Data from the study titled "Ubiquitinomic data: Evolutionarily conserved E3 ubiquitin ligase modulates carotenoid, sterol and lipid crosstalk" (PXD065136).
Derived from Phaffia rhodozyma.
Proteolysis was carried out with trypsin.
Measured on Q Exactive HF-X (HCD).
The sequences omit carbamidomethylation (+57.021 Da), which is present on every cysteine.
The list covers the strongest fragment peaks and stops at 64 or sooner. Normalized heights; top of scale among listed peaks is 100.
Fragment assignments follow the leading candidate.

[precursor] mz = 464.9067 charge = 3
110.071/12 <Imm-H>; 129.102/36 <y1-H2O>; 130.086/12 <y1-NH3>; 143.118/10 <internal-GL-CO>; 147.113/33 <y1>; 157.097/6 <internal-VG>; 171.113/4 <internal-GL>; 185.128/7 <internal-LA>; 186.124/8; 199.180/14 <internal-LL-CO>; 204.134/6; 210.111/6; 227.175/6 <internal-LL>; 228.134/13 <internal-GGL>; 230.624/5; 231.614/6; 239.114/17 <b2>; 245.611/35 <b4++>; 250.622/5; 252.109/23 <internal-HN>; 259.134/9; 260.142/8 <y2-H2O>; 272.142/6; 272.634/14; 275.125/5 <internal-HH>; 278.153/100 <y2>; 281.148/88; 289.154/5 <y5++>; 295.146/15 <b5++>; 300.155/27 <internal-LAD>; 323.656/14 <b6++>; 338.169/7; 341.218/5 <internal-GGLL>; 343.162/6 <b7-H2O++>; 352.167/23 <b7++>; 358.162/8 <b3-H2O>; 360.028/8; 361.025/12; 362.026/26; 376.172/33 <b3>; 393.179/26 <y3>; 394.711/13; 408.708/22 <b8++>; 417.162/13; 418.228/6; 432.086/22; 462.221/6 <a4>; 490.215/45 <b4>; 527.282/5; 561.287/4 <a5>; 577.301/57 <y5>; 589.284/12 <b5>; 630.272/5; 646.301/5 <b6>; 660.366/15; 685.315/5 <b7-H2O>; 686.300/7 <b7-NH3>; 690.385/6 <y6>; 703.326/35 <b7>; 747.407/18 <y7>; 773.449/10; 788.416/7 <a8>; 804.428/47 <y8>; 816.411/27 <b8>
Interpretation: THHNVGGLLADMK
Certainty: very strong
Modified residues: none | Calculated mass: 1391.6980 Da | Precursor mass error: +0.2 ppm | Matched intensity: 73% | Bond coverage: 10 of 12 | Protein's organism: Phaffia rhodozyma | Precursor neutral mass: 1391.698 Da